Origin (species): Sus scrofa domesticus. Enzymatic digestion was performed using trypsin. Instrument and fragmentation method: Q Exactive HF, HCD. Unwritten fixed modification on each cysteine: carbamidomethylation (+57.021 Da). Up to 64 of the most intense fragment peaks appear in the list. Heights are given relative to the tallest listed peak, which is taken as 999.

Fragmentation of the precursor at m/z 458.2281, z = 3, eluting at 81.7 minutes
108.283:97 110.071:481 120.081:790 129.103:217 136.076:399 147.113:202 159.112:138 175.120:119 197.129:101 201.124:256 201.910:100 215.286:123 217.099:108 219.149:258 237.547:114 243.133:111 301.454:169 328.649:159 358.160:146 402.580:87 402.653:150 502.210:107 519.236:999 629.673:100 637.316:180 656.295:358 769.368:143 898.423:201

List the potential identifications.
{"VFDLELHPSCR": "99%"}

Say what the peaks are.
110.071 -> immonium H | 120.081 -> immonium F | 175.120 -> y1 | 219.149 -> a2 | 243.133 -> LE internal | 328.649 -> y5^2+ | 358.160 -> DLE internal | 502.210 -> y4-NH3 | 519.236 -> y4 | 656.295 -> y5 | 898.423 -> y7